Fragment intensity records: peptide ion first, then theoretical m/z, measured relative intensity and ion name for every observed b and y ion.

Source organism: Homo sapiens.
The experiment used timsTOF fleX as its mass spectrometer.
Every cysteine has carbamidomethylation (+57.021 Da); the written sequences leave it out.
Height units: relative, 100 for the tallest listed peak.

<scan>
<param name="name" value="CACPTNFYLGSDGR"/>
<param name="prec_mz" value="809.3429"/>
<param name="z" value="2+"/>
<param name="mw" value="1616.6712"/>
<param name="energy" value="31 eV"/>
<m_z>232.075 347.167 392.106 491.221 590.206 604.305 704.249 767.368 851.317 914.437 1014.381 1028.480 1127.465 1129.527 1184.486 1226.580 1271.518 1386.611</m_z>
<rel_int>61.9 68.0 41.5 54.4 42.8 46.9 33.3 46.9 28.6 36.7 36.7 53.1 43.5 28.6 29.9 100.0 7.5 13.6</rel_int>
<ann>"b2" "y3" "b3" "y5" "b5" "y6" "b6" "y7" "b7" "y8" "b8" "y9" "b9" "y10" "b10" "y11" "b11" "y12"</ann>
</scan>

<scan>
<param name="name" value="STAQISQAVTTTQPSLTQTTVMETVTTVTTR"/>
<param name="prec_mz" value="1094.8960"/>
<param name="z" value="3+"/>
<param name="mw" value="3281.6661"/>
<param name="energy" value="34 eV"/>
<m_z>377.214 476.283 569.792 577.330 588.299 678.378 777.446 784.403 787.394 878.494 886.463 983.512 1007.537 1138.577 1189.606 1199.113 1248.647 1317.664</m_z>
<rel_int>10.8 100.0 40.2 20.6 70.6 68.6 54.9 82.4 41.2 53.9 28.4 48.0 36.3 76.5 22.5 65.7 88.2 52.9</rel_int>
<ann>"y3" "y4" "y10++" "y5" "b6" "y6" "y7" "y14++" "b8" "y8" "b9" "y18++" "y9" "y10" "b12" "y22++" "y23++" "b13"</ann>
</scan>

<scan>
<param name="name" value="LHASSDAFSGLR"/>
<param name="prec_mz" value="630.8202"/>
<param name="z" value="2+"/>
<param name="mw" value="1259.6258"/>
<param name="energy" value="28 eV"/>
<m_z>251.150 288.203 322.187 496.251 579.325 611.278 650.362 765.389 852.421 939.453 1010.490</m_z>
<rel_int>73.8 8.4 69.1 40.2 82.2 34.6 72.9 26.2 84.1 100.0 75.7</rel_int>
<ann>"b2" "y2" "b3" "b5" "y5" "b6" "y6" "y7" "y8" "y9" "y10"</ann>
</scan>

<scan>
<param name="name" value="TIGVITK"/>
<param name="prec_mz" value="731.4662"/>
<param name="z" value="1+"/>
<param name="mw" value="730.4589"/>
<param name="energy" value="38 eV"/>
<m_z>248.160 272.160 361.245 371.229 484.313 517.334 585.361 630.419</m_z>
<rel_int>35.2 69.4 82.4 85.2 60.2 60.2 100.0 22.2</rel_int>
<ann>"y2" "b3" "y3" "b4" "b5" "y5" "b6" "y6"</ann>
</scan>

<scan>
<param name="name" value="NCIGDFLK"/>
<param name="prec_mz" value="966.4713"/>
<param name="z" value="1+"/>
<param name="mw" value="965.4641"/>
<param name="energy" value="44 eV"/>
<m_z>522.292 560.213 579.314 692.398 707.282 820.366 852.428</m_z>
<rel_int>71.6 11.4 52.3 50.0 35.2 100.0 45.5</rel_int>
<ann>"y4" "b5" "y5" "y6" "b6" "b7" "y7"</ann>
</scan>

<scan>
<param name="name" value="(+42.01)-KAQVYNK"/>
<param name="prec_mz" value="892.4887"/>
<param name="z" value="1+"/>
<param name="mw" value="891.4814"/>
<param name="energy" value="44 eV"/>
<m_z>242.150 261.156 370.208 424.219 469.277 523.287 632.340 651.346 746.383</m_z>
<rel_int>34.0 62.2 26.3 78.9 100.0 29.5 63.5 44.2 34.0</rel_int>
<ann>"b2" "y2" "b3" "y3" "b4" "y4" "b5" "y5" "b6"</ann>
</scan>

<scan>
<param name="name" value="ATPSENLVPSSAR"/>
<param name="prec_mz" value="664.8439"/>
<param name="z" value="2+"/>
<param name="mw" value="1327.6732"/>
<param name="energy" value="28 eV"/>
<m_z>357.177 517.273 600.262 616.341 713.346 729.425 812.415 843.468 972.511 1059.543 1156.596</m_z>
<rel_int>24.2 100.0 23.8 23.0 13.7 16.8 15.6 15.2 22.7 23.4 28.5</rel_int>
<ann>"b4" "y5" "b6" "y6" "b7" "y7" "b8" "y8" "y9" "y10" "y11"</ann>
</scan>

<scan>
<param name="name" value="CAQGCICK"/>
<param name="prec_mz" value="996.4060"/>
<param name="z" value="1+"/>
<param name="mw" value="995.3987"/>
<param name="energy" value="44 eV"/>
<m_z>420.228 577.186 580.258 637.280 690.270 765.338 850.300</m_z>
<rel_int>85.5 87.1 96.8 58.1 51.6 90.3 100.0</rel_int>
<ann>"y3" "b5" "y4" "y5" "b6" "y6" "b7"</ann>
</scan>